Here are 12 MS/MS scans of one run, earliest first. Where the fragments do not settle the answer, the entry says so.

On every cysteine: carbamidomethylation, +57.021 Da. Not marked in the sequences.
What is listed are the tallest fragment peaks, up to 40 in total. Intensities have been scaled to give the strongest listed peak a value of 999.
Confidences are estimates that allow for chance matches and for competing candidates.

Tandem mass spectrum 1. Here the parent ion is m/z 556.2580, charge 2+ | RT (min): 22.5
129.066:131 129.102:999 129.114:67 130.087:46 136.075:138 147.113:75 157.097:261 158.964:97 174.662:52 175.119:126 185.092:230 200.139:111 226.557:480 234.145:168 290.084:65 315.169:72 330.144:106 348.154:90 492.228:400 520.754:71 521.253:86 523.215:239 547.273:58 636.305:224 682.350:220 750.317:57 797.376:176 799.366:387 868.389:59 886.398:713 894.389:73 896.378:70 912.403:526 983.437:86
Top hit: GAPSYICESK
Reliability: almost certain, 99%
Alternative assignments: none
Monoisotopic mass: 1110.5016 Da
Precursor neutral mass: 1110.501 Da
Labelled peaks: 129.07 b(2) | 129.10 y(1)-H2O | 130.09 y(1)-NH3 | 136.08 imm. Y | 147.11 y(1) | 234.15 y(2) | 330.14 int. PSY-H2O | 348.15 int. PSY | 492.23 y(8)^2 | 523.22 y(4) | 636.31 y(5) | 750.32 int. PSYICE | 799.37 y(6) | 868.39 y(7)-H2O | 886.40 y(7)

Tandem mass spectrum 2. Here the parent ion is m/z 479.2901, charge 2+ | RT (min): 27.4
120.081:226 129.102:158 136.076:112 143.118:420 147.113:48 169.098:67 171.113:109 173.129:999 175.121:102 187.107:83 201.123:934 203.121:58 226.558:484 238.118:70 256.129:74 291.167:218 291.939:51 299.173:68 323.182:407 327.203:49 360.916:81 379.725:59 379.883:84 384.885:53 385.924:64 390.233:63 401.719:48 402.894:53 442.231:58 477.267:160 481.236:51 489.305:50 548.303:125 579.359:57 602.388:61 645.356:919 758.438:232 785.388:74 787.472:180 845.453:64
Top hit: AVGQLIQTK
Reliability: highly likely, 90%
Alternative assignments: none
Monoisotopic mass: 956.5655 Da
Precursor neutral mass: 956.566 Da
Labelled peaks: 129.10 y(1)-H2O | 143.12 a(2) | 147.11 y(1) | 171.11 b(2) | 489.31 y(4) | 602.39 y(5) | 787.47 y(7)
Probable second peptide in the scan: TVIPASVSGK/2 at m/z 479.78, with 201.12 b(2) | 291.17 y(3) | 390.23 y(4) | 477.27 y(5) | 548.30 y(6) | 645.36 y(7)

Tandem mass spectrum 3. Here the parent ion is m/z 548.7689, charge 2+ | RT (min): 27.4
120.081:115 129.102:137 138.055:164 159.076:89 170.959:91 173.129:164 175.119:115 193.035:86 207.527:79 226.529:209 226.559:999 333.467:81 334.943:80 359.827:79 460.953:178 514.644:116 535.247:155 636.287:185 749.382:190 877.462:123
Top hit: ISM(ox)ITSSGER
Reliability: highly likely, 90%
Alternative assignments: none
Monoisotopic mass: 1095.5230 Da
Precursor neutral mass: 1095.523 Da
Labelled peaks: 173.13 a(2) | 175.12 y(1) | 535.25 y(5) | 636.29 y(6) | 749.38 y(7)

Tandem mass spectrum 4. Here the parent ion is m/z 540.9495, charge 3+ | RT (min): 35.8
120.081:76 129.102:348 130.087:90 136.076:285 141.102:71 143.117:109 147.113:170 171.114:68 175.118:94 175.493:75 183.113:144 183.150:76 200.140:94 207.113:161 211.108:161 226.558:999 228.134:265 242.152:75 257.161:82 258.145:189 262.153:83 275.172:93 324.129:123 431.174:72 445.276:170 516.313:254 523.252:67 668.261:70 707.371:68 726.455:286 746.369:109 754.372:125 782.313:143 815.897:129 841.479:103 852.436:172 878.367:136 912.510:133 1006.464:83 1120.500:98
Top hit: LNNTEHADPLAGLQK
Reliability: almost certain, 99%
Alternative assignments: none
Monoisotopic mass: 1619.8267 Da
Precursor neutral mass: 1619.827 Da
Labelled peaks: 129.10 y(1)-H2O | 130.09 y(1)-NH3 | 147.11 y(1) | 200.14 a(2) | 211.11 b(2)-NH3 | 228.13 b(2) | 242.15 int. LAG | 257.16 y(2)-H2O | 258.15 y(2)-NH3 | 275.17 y(2) | 324.13 int. HAD | 445.28 y(4) | 516.31 y(5) | 726.46 y(7) | 754.37 y(14)^2 | 841.48 y(8) | 878.37 b(8)-NH3 | 912.51 y(9)

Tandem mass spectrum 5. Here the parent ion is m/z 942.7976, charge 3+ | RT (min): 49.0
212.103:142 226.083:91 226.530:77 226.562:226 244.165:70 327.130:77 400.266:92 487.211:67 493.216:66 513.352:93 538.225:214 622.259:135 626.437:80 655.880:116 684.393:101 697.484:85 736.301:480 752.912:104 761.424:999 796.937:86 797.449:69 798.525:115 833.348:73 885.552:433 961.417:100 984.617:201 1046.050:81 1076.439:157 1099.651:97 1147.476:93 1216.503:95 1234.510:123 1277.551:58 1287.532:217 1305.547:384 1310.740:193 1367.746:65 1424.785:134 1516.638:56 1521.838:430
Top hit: (ac)-SNPSGHNPGADASAPGGPNDVSTAILRPK
Reliability: almost certain, 99%
Alternative assignments: none
Monoisotopic mass: 2825.3692 Da
Precursor neutral mass: 2825.371 Da
Labelled peaks: 212.10 int. NP | 226.08 b(2)-H2O | 244.17 y(2) | 327.13 int. PND | 400.27 y(3) | 493.22 int. PSGHN | 513.35 y(4) | 538.23 int. PGGPND | 622.26 b(6) | 626.44 y(5) | 655.88 y(12)^2 | 684.39 y(13)^2 | 736.30 b(7) | 752.91 y(15)-NH3^2 | 761.42 y(15)^2 | 796.94 y(16)^2 | 798.53 y(7) | 833.35 b(8) | 885.55 y(8) | 961.42 b(10) | 984.62 y(9) | 1046.05 y(22)^2 | 1076.44 b(11) | 1099.65 y(10) | 1147.48 b(12) | 1216.50 b(13)-H2O | 1234.51 b(13) | 1277.55 a(14) | 1287.53 b(14)-H2O | 1305.55 b(14) | 1310.74 y(12) | 1367.75 y(13) | 1424.79 y(14) | 1516.64 b(17) | 1521.84 y(15)

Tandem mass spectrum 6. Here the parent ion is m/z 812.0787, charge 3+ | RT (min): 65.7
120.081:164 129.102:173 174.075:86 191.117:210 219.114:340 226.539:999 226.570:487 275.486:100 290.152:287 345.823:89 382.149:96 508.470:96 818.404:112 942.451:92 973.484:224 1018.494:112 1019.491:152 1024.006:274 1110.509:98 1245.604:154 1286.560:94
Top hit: AFAVTSAGIEGGKNLAESAQDLER
Reliability: about even, 60%
Alternative assignments: none
Precursor neutral mass: 2433.214 Da
Labelled peaks: 120.08 imm. F | 191.12 a(2) | 219.11 b(2) | 290.15 b(3) | 818.40 y(7) | 1018.49 y(9) | 1245.60 y(11)

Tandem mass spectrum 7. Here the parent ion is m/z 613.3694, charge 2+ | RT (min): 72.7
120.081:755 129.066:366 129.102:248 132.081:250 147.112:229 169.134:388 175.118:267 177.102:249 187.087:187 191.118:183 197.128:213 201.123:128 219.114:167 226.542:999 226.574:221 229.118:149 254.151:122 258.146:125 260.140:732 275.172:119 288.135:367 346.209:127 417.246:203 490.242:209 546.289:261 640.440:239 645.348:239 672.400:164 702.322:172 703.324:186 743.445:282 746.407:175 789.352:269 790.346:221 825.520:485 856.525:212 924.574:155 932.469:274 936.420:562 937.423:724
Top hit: GFPVGQPLAVLK
Reliability: highly likely, 90%
Alternative assignments: none
Monoisotopic mass: 1224.7230 Da
Precursor neutral mass: 1224.724 Da
Labelled peaks: 120.08 imm. F | 129.10 y(1)-H2O | 147.11 y(1) | 177.10 a(2) | 187.09 b(2)-H2O | 640.44 y(6) | 825.52 y(8) | 924.57 y(9)
Probable second peptide in the scan: TWFSPDWER/2 at m/z 612.28, with 175.12 y(1) | 288.14 b(2) | 490.24 y(3) | 702.32 y(5) | 789.35 y(6) | 936.42 y(7)

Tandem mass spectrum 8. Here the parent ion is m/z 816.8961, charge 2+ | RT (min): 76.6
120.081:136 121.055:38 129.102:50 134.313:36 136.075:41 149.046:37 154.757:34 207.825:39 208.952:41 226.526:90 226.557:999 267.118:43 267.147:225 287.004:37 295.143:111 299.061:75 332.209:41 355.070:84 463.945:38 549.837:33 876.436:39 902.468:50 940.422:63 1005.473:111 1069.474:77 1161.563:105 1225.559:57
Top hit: FFLGVESANM(ox)AFAGR
Reliability: highly likely, 90%
Alternative assignments: none
Monoisotopic mass: 1631.7766 Da
Precursor neutral mass: 1631.778 Da
Labelled peaks: 120.08 imm. F | 267.15 a(2) | 295.14 b(2) | 876.44 y(9)-CH4SO | 940.42 y(9) | 1005.47 y(10)-CH4SO | 1069.47 y(10) | 1161.56 y(12)-CH4SO | 1225.56 y(12)

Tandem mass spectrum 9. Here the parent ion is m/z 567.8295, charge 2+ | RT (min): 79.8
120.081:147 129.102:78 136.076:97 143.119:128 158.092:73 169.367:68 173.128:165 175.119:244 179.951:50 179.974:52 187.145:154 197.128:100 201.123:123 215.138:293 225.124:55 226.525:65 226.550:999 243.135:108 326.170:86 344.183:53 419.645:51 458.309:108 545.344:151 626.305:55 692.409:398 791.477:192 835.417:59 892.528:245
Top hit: ELTVFSAVLR
Reliability: almost certain, 99%
Alternative assignments: none
Monoisotopic mass: 1133.6445 Da
Precursor neutral mass: 1133.644 Da
Labelled peaks: 120.08 imm. F | 158.09 y(1)-NH3 | 173.13 int. TV-CO | 175.12 y(1) | 201.12 int. TV | 215.14 a(2) | 225.12 b(2)-H2O | 243.14 b(2) | 326.17 b(3)-H2O | 344.18 b(3) | 458.31 y(4) | 545.34 y(5) | 692.41 y(6) | 791.48 y(7) | 892.53 y(8)

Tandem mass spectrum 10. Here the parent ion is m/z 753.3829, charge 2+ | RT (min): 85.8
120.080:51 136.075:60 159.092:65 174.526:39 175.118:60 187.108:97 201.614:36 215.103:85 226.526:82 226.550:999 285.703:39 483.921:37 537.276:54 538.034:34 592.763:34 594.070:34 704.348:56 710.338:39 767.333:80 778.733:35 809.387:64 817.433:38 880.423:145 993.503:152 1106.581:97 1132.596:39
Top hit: DVGQILLDDGSAFR
Reliability: almost certain, 99%
Alternative assignments: none
Monoisotopic mass: 1504.7522 Da
Precursor neutral mass: 1504.751 Da
Labelled peaks: 120.08 imm. F | 175.12 y(1) | 187.11 a(2) | 215.10 b(2) | 537.28 y(5) | 767.33 y(7) | 880.42 y(8) | 993.50 y(9) | 1106.58 y(10)

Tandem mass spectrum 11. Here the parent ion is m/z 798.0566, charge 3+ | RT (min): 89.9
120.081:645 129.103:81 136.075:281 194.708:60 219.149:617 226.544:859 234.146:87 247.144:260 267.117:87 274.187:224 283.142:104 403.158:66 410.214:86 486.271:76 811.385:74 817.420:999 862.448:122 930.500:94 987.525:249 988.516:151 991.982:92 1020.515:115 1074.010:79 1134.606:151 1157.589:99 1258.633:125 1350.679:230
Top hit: VFYMEGFFLTHGSESALELSK
Reliability: highly likely, 90%
Alternative assignments: none
Monoisotopic mass: 2391.1457 Da
Precursor neutral mass: 2391.148 Da
Labelled peaks: 120.08 imm. F | 129.10 y(1)-H2O | 136.08 imm. Y | 219.15 a(2) | 234.15 y(2) | 247.14 b(2) | 410.21 b(3) | 991.98 y(18)^2 | 1020.52 y(10) | 1157.59 y(11) | 1258.63 y(12)
Probable second peptide in the scan: FVSEFGIPSFPDVR/2 at m/z 798.91, with 274.19 y(2) | 486.27 y(4) | 817.42 y(7) | 987.53 y(9) | 1134.61 y(10) | 1350.68 y(12)

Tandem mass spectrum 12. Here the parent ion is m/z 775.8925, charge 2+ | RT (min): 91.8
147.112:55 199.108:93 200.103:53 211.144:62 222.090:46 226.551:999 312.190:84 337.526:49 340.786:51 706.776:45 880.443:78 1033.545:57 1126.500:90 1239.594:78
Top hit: TPLLMDFLNTEEK
Reliability: highly likely, 90%
Alternative assignments: none
Monoisotopic mass: 1549.7698 Da
Precursor neutral mass: 1549.770 Da
Labelled peaks: 147.11 y(1) | 199.11 b(2) | 312.19 b(3) | 880.44 y(7) | 1126.50 y(9) | 1239.59 y(10)

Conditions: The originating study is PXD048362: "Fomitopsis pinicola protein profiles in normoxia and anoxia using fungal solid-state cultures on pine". The sample was prepared from Fomitopsis pinicola. The enzyme used for digestion was trypsin. Instrument | Orbitrap Exploris 480.